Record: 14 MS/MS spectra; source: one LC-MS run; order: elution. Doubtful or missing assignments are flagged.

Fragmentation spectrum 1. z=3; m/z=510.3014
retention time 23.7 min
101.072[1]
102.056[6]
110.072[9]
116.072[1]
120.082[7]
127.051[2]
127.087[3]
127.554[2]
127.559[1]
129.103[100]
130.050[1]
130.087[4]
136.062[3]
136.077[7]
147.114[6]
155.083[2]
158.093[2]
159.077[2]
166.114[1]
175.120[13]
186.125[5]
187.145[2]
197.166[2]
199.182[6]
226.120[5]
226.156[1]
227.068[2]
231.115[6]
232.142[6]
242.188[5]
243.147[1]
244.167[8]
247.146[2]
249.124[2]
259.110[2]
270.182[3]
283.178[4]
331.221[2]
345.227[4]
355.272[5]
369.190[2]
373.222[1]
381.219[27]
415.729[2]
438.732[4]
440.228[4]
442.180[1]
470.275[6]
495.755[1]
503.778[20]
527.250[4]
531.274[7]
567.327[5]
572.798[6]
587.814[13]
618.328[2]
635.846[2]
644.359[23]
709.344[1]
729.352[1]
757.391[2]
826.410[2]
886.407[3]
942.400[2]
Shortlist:
  LKLIANN[+0.9840]TTVERR, 95%
What each peak is: 102.056 -> imm(E); 158.093 -> y1-NH3; 166.114 -> y2^2+; 175.120 -> y1; 242.188 -> b2; 331.221 -> y2; 355.272 -> b3; 381.219 -> y6^2+; 438.732 -> y7^2+; 495.755 -> y8^2+; 531.274 -> y9^2+; 587.814 -> y10^2+; 635.846 -> y11-NH3^2+; 644.359 -> y11^2+

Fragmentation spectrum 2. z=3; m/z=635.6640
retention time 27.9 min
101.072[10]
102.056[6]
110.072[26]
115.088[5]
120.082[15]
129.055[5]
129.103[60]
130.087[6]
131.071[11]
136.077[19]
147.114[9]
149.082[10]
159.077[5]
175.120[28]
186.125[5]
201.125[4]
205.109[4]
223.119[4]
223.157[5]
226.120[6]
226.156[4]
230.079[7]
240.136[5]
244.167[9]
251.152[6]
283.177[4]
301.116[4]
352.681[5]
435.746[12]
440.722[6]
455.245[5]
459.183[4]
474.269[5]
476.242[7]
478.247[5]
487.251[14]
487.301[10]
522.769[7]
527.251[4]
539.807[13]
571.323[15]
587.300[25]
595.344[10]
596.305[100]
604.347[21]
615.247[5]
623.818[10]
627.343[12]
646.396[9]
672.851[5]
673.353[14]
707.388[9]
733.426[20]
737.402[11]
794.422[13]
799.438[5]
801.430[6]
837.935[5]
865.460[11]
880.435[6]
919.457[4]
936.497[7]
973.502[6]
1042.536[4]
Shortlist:
  HLGFPTSASAAASGYPSKR, 90%
What each peak is: 110.072 -> imm(H); 120.082 -> imm(F); 136.077 -> imm(Y); 175.120 -> y1; 223.157 -> a2; 251.152 -> b2; 440.722 -> b9-H2O^2+; 455.245 -> b4; 476.242 -> b10-H2O^2+; 487.301 -> y4; 707.388 -> y6; 794.422 -> y7; 865.460 -> y8; 880.435 -> b9-H2O; 936.497 -> y9

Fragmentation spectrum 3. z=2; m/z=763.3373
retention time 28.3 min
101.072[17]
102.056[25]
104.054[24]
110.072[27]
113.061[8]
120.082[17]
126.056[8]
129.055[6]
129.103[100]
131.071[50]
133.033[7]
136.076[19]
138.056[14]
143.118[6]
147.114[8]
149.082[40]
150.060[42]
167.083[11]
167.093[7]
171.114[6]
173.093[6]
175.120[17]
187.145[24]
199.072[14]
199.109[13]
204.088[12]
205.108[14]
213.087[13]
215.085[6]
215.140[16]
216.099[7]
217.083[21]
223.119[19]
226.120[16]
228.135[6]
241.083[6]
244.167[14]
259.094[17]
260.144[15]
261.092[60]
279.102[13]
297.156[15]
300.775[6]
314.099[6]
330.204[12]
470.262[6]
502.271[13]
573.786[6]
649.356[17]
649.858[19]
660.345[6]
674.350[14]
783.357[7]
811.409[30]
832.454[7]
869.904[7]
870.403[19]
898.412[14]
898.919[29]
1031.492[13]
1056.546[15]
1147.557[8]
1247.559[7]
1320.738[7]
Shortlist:
  MKLEASQQN[+0.9840]SEEM, 85%
  MKLEASQQ[+0.9840]NSEEM, 5%
The fragments leave the site open.
What each peak is (top candidate): 101.072 -> imm(Q); 102.056 -> imm(E); 104.054 -> imm(M); 150.060 -> y1; 260.144 -> b2; 261.092 -> y2-H2O; 279.102 -> y2; 502.271 -> b4; 660.345 -> b6; 1031.492 -> b9; 1247.559 -> b11

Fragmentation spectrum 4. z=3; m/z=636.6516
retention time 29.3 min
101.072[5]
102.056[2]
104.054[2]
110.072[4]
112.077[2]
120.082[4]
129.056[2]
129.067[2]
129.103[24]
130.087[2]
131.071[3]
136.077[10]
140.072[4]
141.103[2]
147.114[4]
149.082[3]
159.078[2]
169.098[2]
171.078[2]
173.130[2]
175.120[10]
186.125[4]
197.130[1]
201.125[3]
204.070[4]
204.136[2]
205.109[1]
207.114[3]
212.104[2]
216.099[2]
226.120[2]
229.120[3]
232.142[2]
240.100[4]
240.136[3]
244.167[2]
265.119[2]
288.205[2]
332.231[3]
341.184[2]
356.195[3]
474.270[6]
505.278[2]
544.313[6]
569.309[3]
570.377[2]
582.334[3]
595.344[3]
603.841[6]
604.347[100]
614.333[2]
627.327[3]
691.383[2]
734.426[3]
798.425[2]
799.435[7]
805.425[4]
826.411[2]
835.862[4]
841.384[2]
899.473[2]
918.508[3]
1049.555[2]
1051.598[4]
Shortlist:
  QQTSASQQMLNFPDKGK, 90%
What each peak is: 101.072 -> a1; 104.054 -> imm(M); 120.082 -> imm(F); 129.103 -> y1-H2O; 130.087 -> y1-NH3; 147.114 -> y1; 186.125 -> y2-H2O; 204.136 -> y2; 240.100 -> b2-NH3; 332.231 -> y3; 544.313 -> y5; 691.383 -> y6; 805.425 -> y7; 826.411 -> y15^2+; 841.384 -> b8-H2O; 918.508 -> y8; 1049.555 -> y9

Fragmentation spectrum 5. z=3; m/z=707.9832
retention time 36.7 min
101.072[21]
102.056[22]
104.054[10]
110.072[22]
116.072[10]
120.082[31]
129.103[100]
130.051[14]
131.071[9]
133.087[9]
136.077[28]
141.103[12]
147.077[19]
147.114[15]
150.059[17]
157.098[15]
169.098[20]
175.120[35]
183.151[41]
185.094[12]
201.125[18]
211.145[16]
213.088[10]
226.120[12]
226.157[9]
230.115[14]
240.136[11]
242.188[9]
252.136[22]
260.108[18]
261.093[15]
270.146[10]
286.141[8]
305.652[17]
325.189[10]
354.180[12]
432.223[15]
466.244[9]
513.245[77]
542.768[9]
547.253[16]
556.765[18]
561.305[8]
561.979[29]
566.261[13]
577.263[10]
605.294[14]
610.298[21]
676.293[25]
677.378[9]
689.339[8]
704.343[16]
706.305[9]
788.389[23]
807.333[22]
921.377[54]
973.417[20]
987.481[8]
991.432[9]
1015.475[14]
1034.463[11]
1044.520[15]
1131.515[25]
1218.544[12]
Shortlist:
  S[+79.9663]RDATPPVSPINMEDQER, 70%
  SRDAT[+79.9663]PPVSPINMEDQER, 25%
The fragments leave the site open.
What each peak is (top candidate): 101.072 -> imm(Q); 102.056 -> imm(E); 104.054 -> imm(M); 175.120 -> y1; 252.136 -> internal ATP-H2O; 270.146 -> internal ATP; 305.652 -> b6-H3PO4^2+; 325.189 -> internal PIN; 354.180 -> b7-H3PO4^2+; 432.223 -> y3; 513.245 -> b5-H3PO4; 547.253 -> y4; 566.261 -> y9^2+; 610.298 -> b6-H3PO4; 676.293 -> y5; 807.333 -> y6; 921.377 -> y7; 973.417 -> b9-H2O; 991.432 -> b9; 1034.463 -> y8; 1131.515 -> y9; 1218.544 -> y10

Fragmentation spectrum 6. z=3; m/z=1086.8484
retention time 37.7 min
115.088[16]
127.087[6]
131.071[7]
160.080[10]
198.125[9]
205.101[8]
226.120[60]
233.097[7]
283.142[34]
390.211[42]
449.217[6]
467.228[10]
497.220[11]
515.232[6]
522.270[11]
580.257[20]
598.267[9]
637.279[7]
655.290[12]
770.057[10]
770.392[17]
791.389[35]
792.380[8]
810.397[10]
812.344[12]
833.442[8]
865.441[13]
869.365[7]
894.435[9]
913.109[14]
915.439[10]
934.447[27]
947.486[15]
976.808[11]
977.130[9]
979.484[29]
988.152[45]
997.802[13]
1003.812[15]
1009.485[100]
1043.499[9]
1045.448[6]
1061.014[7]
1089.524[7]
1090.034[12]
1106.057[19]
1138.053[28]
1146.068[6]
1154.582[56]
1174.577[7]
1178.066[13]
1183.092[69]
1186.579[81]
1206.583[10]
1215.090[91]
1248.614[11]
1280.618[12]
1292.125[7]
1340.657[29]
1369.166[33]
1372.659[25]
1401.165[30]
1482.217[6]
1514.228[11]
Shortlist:
  MTPQGPSMGPPGYGGNPSVR[+28.0313]PGLAQSGM[+15.9949]DQSR, 30%
  something unlisted, 70%
What each peak is: 205.101 -> a2; 233.097 -> b2; 283.142 -> internal PQG; 390.211 -> y3; 467.228 -> internal PQGPS; 497.220 -> b5-H2O; 515.232 -> b5; 598.267 -> internal PQGPSM; 812.344 -> b8-H2O; 833.442 -> y16-CH4SO^2+; 865.441 -> y16^2+; 869.365 -> b9-H2O; 947.486 -> y19-CH4SO^2+; 977.130 -> y29^3+; 979.484 -> y19^2+; 1009.485 -> y30^3+; 1061.014 -> y20^2+; 1089.524 -> y21^2+; 1090.034 -> y21^2+ isotope; 1106.057 -> y22-CH4SO^2+; 1138.053 -> y22^2+; 1154.582 -> y23-CH4SO^2+; 1178.066 -> y23-NH3^2+; 1183.092 -> y24-CH4SO^2+; 1186.579 -> y23^2+; 1206.583 -> y24-NH3^2+; 1215.090 -> y24^2+; 1248.614 -> y25-CH4SO^2+; 1280.618 -> y25^2+; 1340.657 -> y27-CH4SO^2+; 1369.166 -> y28-CH4SO^2+; 1372.659 -> y27^2+; 1401.165 -> y28^2+

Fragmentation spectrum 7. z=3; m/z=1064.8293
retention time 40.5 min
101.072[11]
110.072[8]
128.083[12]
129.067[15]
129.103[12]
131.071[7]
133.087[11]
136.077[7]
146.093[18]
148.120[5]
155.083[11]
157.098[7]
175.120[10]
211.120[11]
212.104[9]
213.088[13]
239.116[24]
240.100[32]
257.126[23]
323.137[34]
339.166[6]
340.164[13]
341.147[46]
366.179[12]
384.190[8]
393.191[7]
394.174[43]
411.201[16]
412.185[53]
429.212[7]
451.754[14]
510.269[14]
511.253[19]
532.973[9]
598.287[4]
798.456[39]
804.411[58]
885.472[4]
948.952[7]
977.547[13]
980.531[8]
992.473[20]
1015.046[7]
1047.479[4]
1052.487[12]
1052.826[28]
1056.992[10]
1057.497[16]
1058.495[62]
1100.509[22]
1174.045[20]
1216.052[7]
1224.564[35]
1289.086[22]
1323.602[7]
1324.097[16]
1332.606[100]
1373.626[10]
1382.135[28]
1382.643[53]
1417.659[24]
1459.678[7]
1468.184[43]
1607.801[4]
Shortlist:
  QQTAVSETFSESSSDSTQFNQPVGGGGFRR with an M+1 precursor, 90%
What each peak is: 101.072 -> a1; 129.103 -> internal VG-CO; 157.098 -> internal VG; 175.120 -> y1; 239.116 -> b2-H2O; 240.100 -> b2-NH3; 257.126 -> b2; 340.164 -> b3-H2O; 341.147 -> b3-NH3; 411.201 -> b4-H2O; 412.185 -> b4-NH3; 429.212 -> b4; 451.754 -> y9^2+; 510.269 -> b5-H2O; 511.253 -> b5-NH3; 598.287 -> b6-NH3; 804.411 -> y15^2+; 885.472 -> y9-NH3; 948.952 -> y18^2+; 992.473 -> b9; 1056.992 -> y20^2+; 1057.497 -> y20^2+ isotope; 1058.495 -> p-H2O^3+; 1100.509 -> y21^2+; 1174.045 -> y22^2+; 1216.052 -> y23-NH3^2+; 1224.564 -> y23^2+; 1289.086 -> y24^2+; 1323.602 -> y25-H2O^2+; 1324.097 -> y25-NH3^2+; 1332.606 -> y25^2+; 1373.626 -> y26-NH3^2+; 1382.135 -> y26^2+; 1382.643 -> y26^2+ isotope; 1417.659 -> y27^2+; 1459.678 -> y28-NH3^2+; 1468.184 -> y28^2+; 1607.801 -> y15

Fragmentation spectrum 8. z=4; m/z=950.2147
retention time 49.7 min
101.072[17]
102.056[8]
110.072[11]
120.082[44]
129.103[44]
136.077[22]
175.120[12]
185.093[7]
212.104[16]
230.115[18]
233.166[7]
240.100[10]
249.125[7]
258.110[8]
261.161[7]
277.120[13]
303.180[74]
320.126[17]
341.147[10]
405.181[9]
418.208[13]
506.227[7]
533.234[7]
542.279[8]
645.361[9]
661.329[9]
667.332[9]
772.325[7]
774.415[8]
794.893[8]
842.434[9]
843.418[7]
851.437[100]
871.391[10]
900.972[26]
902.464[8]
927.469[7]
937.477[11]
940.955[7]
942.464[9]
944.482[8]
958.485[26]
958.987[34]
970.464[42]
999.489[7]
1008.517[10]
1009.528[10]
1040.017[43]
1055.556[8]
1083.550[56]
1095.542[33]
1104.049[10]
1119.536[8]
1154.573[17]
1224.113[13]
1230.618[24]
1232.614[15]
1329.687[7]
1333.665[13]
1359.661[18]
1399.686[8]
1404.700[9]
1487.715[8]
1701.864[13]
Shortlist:
  GDGEEQRVVIFEQTQYDVPSLATHSAYLKDDQR with an M+3 precursor, 95%
What each peak is: 101.072 -> imm(Q); 102.056 -> imm(E); 110.072 -> imm(H); 120.082 -> imm(F); 136.077 -> imm(Y); 175.120 -> y1; 185.093 -> internal PS; 212.104 -> internal QT-H2O; 230.115 -> internal QT; 233.166 -> internal IF-CO; 240.100 -> internal EQ-H2O; 249.125 -> internal FE-CO; 258.110 -> internal EQ; 261.161 -> internal IF; 277.120 -> internal FE; 303.180 -> y2; 405.181 -> internal FEQ; 418.208 -> y3; 506.227 -> internal FEQT; 533.234 -> y4; 542.279 -> b10^2+; 661.329 -> y5; 667.332 -> y11^2+; 772.325 -> b7; 774.415 -> y6; 794.893 -> b14^2+; 842.434 -> y15-H2O^2+; 851.437 -> y15^2+; 871.391 -> b8; 900.972 -> y16^2+; 937.477 -> y7; 942.464 -> y24^3+; 958.485 -> y17^2+; 958.987 -> y17^2+ isotope; 970.464 -> b9; 1008.517 -> y8; 1009.528 -> y8 isotope; 1040.017 -> y18^2+; 1055.556 -> a10; 1083.550 -> b10; 1095.542 -> y9; 1104.049 -> y19^2+; 1154.573 -> y20^2+; 1230.618 -> b11; 1232.614 -> y10; 1333.665 -> y11; 1359.661 -> b12; 1404.700 -> y12; 1487.715 -> b13; 1701.864 -> y15

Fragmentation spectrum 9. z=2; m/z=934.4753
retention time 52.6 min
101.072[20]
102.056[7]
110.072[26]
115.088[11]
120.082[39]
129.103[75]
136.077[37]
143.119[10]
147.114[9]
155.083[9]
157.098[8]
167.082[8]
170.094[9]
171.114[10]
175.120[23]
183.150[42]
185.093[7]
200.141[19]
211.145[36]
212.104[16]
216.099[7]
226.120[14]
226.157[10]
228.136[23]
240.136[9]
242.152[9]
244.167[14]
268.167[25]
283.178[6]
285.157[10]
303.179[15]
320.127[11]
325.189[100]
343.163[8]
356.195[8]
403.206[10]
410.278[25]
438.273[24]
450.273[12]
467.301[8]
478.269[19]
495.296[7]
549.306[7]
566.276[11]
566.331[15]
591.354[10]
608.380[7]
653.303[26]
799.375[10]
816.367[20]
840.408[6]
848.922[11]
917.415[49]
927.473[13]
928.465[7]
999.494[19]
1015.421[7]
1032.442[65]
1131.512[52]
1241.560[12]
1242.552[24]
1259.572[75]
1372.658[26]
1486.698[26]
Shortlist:
  GLPLNIQVDTYSYNNR with an M+1 precursor, 99%
What each peak is: 101.072 -> imm(Q); 136.077 -> imm(Y); 143.119 -> a2; 171.114 -> b2; 175.120 -> y1; 183.150 -> internal LP-CO; 200.141 -> internal LN-CO; 211.145 -> internal LP; 228.136 -> internal LN; 242.152 -> internal IQ; 268.167 -> b3; 325.189 -> internal PLN; 343.163 -> internal QVD; 356.195 -> internal NIQ; 403.206 -> y3; 438.273 -> internal LPLN; 467.301 -> a5; 478.269 -> b5-NH3; 495.296 -> b5; 566.276 -> y4; 566.331 -> internal PLNIQ; 591.354 -> b6-NH3; 608.380 -> b6; 653.303 -> y5; 816.367 -> y6; 840.408 -> y14-NH3^2+; 848.922 -> y14^2+; 917.415 -> y7; 1015.421 -> y8-NH3; 1032.442 -> y8; 1131.512 -> y9; 1241.560 -> y10-H2O; 1242.552 -> y10-NH3; 1259.572 -> y10; 1372.658 -> y11; 1486.698 -> y12

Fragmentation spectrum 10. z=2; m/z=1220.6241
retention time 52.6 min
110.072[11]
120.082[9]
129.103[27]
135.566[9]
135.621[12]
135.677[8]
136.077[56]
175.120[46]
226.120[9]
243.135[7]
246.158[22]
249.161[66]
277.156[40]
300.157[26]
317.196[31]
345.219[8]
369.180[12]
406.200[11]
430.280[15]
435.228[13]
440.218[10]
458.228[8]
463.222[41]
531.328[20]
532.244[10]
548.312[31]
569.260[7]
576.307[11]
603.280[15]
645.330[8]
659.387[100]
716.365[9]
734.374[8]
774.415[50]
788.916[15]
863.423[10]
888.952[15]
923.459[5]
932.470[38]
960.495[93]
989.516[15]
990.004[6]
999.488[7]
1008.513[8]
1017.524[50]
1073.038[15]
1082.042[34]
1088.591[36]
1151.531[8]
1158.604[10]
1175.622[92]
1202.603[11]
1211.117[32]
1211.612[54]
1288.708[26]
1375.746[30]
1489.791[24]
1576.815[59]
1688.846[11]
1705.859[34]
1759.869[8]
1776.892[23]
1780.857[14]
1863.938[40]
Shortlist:
  YIEGLSAESNSISKWDQTLAAR with an M+1 precursor, 99%
What each peak is: 136.077 -> imm(Y); 175.120 -> y1; 243.135 -> internal IE; 246.158 -> y2; 249.161 -> a2; 277.156 -> b2; 300.157 -> internal IEG; 317.196 -> y3; 406.200 -> b3; 430.280 -> y4; 435.228 -> a4; 458.228 -> internal DQTL; 463.222 -> b4; 531.328 -> y5; 548.312 -> a5; 576.307 -> b5; 645.330 -> b6-H2O; 659.387 -> y6; 716.365 -> b7-H2O; 734.374 -> b7; 774.415 -> y7; 788.916 -> y14^2+; 863.423 -> b8; 888.952 -> y16^2+; 923.459 -> y17-H2O^2+; 932.470 -> y17^2+; 960.495 -> y8; 1008.513 -> y19-H2O^2+; 1017.524 -> y19^2+; 1073.038 -> y20-H2O^2+; 1082.042 -> y20^2+; 1088.591 -> y9; 1151.531 -> b11; 1158.604 -> y10-NH3; 1175.622 -> y10; 1211.117 -> p-H2O^2+; 1211.612 -> p-NH3^2+; 1288.708 -> y11; 1375.746 -> y12; 1489.791 -> y13; 1576.815 -> y14; 1688.846 -> y15-NH3; 1705.859 -> y15; 1759.869 -> y16-NH3; 1776.892 -> y16; 1780.857 -> b16; 1863.938 -> y17

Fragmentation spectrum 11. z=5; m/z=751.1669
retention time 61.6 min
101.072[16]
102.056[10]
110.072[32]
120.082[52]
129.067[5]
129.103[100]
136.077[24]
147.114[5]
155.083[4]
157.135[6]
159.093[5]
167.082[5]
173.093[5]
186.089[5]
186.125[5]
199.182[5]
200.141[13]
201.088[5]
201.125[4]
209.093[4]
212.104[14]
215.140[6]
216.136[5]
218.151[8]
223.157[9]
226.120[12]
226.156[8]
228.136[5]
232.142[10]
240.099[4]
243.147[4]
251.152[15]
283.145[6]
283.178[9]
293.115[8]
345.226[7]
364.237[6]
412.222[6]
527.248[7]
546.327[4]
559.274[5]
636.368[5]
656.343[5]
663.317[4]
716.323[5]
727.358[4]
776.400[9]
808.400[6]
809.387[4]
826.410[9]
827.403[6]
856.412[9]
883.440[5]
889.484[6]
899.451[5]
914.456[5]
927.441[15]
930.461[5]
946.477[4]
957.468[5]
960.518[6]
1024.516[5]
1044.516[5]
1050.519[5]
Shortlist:
  VPRENMEAISPLKN[+0.9840]GM[+15.9949]VEDWDSFQAILDHTYK with an M+1 precursor, 75%
  VPRENMEAISPLKNGM[+15.9949]VEDWDSFQAILDHTYK with an M+2 precursor, 10%
  something unlisted, 15%
Deamidation and a 13C precursor both add about 1 Da.
What each peak is (top candidate): 101.072 -> imm(Q); 102.056 -> imm(E); 110.072 -> imm(H); 120.082 -> imm(F); 129.103 -> y1-H2O; 136.077 -> imm(Y); 147.114 -> y1; 159.093 -> imm(W); 663.317 -> y5; 727.358 -> b6; 776.400 -> y6; 856.412 -> b7; 889.484 -> y7; 899.451 -> a8; 927.441 -> b8; 960.518 -> y8

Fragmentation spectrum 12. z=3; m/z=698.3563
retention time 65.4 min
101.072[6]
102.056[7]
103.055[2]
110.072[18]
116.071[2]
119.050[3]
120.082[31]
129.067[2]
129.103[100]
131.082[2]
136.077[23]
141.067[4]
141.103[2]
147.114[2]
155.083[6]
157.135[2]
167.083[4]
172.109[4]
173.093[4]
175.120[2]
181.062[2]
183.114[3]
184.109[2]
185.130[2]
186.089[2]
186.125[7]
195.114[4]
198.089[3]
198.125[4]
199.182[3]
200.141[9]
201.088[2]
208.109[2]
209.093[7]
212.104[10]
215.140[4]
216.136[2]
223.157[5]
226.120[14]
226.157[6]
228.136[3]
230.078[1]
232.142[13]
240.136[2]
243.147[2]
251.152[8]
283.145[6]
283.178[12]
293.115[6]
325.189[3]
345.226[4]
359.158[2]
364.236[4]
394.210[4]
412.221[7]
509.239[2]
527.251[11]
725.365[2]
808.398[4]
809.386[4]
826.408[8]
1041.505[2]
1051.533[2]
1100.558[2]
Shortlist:
  PGAPAGSARSGQEEAPRSPGGR with an M+1 precursor, 20%
  GAAGNRAPGPRGSYLGGYSAGR with an M+1 precursor, 5%
  something unlisted, 75%
More than one sequence is compatible with the scan.
What each peak is (top candidate): 101.072 -> imm(Q); 102.056 -> imm(E); 155.083 -> b2; 175.120 -> y1; 198.125 -> a3; 208.109 -> b3-H2O; 226.120 -> b3; 232.142 -> y2; 394.210 -> b5

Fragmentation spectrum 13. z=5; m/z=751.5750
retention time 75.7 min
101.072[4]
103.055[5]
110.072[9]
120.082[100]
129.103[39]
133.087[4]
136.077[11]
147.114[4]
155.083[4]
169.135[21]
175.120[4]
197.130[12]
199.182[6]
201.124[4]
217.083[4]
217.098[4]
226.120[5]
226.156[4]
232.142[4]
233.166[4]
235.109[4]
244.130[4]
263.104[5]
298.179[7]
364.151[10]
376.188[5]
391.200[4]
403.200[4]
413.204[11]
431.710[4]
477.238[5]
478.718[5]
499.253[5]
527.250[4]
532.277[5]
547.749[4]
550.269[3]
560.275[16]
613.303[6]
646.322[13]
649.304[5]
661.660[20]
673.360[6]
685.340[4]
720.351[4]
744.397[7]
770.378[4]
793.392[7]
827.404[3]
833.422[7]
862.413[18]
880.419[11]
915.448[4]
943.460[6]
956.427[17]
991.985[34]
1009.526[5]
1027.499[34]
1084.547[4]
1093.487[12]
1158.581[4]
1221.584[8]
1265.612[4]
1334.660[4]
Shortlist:
  KDPSAFFSFPVTDFIAPGYSMIIKHPMDFSTMK with an M+1 precursor, 99%
What each peak is: 110.072 -> imm(H); 120.082 -> imm(F); 129.103 -> y1-H2O; 136.077 -> imm(Y); 147.114 -> y1; 155.083 -> internal PG; 169.135 -> internal PV-CO; 197.130 -> internal PV; 201.124 -> internal VT; 217.083 -> internal TD; 217.098 -> internal FS-H2O; 226.120 -> b2-H2O; 235.109 -> internal FS; 244.130 -> b2; 263.104 -> internal DF; 298.179 -> internal PVT; 364.151 -> internal TDF; 376.188 -> internal DFI; 403.200 -> internal PSAF; 413.204 -> internal PVTD; 431.710 -> b8-H2O^2+; 477.238 -> internal TDFI; 478.718 -> y8^2+; 499.253 -> b5; 550.269 -> internal PSAFF; 560.275 -> internal PVTDF; 613.303 -> y5; 646.322 -> b6; 649.304 -> internal PGYSMI; 661.660 -> y17^3+; 673.360 -> internal PVTDFI; 685.340 -> y18^3+; 720.351 -> b13^2+; 793.392 -> b7; 833.422 -> y14^2+; 862.413 -> b8-H2O; 880.419 -> b8; 943.460 -> y16^2+; 956.427 -> y8; 991.985 -> y17^2+; 1027.499 -> b9; 1093.487 -> y9; 1221.584 -> y10; 1265.612 -> y22^2+; 1334.660 -> y11

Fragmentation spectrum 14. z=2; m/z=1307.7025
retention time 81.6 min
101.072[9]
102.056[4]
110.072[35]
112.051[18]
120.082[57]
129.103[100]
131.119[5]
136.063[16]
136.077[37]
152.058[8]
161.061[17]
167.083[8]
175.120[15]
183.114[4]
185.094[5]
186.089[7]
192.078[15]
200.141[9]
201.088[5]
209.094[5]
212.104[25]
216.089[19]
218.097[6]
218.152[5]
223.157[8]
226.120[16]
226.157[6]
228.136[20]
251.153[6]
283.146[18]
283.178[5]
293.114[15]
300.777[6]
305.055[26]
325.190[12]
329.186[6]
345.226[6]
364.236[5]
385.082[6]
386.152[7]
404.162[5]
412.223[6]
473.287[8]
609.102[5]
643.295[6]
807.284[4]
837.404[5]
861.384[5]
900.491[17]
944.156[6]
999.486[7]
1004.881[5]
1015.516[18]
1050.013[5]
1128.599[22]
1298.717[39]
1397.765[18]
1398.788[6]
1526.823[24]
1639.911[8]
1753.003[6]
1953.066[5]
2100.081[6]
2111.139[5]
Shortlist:
  SMGGAVSAAELLEVGILDEQAVQGLR with an M+1 precursor, 90%
What each peak is: 101.072 -> imm(Q); 102.056 -> imm(E); 175.120 -> y1; 186.089 -> internal GGA; 228.136 -> internal GAV; 329.186 -> internal AVSA; 345.226 -> y3; 386.152 -> b5-H2O; 404.162 -> b5; 473.287 -> y4; 643.295 -> b8-H2O; 861.384 -> b10; 900.491 -> y8; 1015.516 -> y9; 1128.599 -> y10; 1298.717 -> y12; 1397.765 -> y13; 1526.823 -> y14; 1639.911 -> y15; 1753.003 -> y16; 1953.066 -> y18; 2111.139 -> y20

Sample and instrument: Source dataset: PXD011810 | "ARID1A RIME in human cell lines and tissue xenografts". Sample: Homo sapiens. The digest was prepared with trypsin. Fragmentation by HCD.